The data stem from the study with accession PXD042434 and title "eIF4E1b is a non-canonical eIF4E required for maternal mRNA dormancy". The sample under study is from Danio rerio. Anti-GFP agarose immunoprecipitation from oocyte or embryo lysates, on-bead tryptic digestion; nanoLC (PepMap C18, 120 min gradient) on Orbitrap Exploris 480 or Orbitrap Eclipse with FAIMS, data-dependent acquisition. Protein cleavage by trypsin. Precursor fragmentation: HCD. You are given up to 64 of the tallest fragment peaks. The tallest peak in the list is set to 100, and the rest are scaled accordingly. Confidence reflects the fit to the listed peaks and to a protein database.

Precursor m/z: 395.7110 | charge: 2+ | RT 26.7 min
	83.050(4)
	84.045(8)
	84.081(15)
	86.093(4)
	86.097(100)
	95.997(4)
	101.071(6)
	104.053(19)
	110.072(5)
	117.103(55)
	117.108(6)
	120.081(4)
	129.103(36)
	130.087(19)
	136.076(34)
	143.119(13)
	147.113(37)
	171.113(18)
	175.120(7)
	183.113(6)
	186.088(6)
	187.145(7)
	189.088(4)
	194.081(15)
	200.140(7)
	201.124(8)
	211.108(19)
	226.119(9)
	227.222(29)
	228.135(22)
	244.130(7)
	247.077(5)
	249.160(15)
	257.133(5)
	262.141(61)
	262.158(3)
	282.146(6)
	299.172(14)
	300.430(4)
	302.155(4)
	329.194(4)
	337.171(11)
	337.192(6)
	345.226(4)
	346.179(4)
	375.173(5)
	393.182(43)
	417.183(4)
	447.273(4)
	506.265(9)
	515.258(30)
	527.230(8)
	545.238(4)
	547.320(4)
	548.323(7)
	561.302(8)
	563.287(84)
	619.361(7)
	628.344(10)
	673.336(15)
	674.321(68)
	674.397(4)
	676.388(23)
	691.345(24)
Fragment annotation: {"y1": 147.113, "y2": 262.141, "y3": 393.182, "y4": 506.265, "y5": 563.287, "y5^2": 282.146, "y6": 691.345, "y6^2": 346.179, "b2": 228.135, "y1-18": 129.103, "y1-17": 130.087, "y2-18": 244.130, "y3-18": 375.173, "y6-18": 673.336, "y6-17": 674.321, "y6-18^2": 337.171, "b2-17": 211.108, "a2": 200.140, "internal-GL-28": 143.119, "internal-GL": 171.113, "internal-QG": 186.088, "internal-MD": 247.077, "internal-QGL": 299.172, "internal-GLM": 302.155, "internal-GLMD": 417.183, "Imm-Q-17": 84.045, "Imm-K-17": 84.081, "Imm-L/I": 86.097, "Imm-Q": 101.071, "Imm-M": 104.053}
Leading candidate: VQGLMDK, 99%
Mods: none
Monoisotopic mass: 789.4055 Da
Mass error: +2.5 ppm
Backbone bonds with an ion: 6 of 6
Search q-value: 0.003
Source protein: Fibrinogen alpha chain (fga, B8A5L6)
Position in protein: 66-72
Species: Danio rerio
Order not shown by the fragments: none